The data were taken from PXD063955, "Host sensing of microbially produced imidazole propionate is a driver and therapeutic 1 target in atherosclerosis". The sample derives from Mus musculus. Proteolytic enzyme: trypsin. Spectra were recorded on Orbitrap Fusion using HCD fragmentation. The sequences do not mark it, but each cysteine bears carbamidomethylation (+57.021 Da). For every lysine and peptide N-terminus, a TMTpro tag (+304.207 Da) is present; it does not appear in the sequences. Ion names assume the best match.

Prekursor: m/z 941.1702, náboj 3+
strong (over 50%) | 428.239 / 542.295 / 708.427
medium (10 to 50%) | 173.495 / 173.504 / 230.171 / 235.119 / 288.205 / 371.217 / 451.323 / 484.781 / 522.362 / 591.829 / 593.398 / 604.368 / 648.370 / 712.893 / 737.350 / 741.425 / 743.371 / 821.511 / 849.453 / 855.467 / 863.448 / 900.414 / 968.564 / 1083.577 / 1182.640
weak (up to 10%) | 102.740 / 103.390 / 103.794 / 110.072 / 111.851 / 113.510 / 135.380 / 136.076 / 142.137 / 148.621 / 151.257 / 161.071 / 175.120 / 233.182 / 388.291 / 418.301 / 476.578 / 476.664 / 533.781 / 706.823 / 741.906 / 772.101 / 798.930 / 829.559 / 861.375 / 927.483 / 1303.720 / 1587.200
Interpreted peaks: 451.323 (y1 +K), 927.483 (y14^2), 418.301 (b1 +L), 604.368 (b3 +GE), 741.425 (b4 +H), 371.217 (b4^2), 855.467 (b5 +N), 428.239 (b5^2), 484.781 (b6^2 +I), 1083.577 (b7 +D), 542.295 (b7^2), 1182.640 (b8 +V), 591.829 (b8^2), 648.370 (b9^2 +L), 712.893 (b10^2 +E), 533.781 (b7-NH3^2), 110.072 (immonium H)
Shortlist: {"LGEHNIDVLEGGEQFIDAEK": "98%"}
PTMs: only the fixed ones | Chemical formula: C112[13C]14H199N27[15N]4O41 | Monoisotopic mass: 2820.4791 Da | Bond coverage: 10 of 19